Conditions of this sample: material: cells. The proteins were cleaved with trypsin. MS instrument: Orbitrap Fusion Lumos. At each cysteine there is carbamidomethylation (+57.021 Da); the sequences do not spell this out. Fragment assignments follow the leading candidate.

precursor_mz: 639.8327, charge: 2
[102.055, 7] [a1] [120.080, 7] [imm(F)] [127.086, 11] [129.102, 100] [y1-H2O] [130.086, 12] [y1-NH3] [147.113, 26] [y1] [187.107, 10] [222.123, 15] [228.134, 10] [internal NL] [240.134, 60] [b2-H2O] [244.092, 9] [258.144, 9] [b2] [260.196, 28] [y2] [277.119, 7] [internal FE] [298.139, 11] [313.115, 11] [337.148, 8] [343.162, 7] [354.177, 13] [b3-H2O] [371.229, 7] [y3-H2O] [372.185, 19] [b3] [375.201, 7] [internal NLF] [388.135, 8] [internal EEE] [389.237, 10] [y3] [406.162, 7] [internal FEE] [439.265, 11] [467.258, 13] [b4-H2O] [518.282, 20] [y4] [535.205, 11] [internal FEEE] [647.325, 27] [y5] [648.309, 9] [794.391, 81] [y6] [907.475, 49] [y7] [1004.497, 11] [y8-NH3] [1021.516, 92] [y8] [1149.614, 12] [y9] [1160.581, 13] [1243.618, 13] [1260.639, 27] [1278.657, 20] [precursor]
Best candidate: EKNLFEEELK
Probability: 0.99
Runners-up: -
Mods: none
Monoisotopic mass: 1277.6503 Da
Matched intensity: 81%
Observed mass: 1277.651 Da
Residues the ladder does not order: none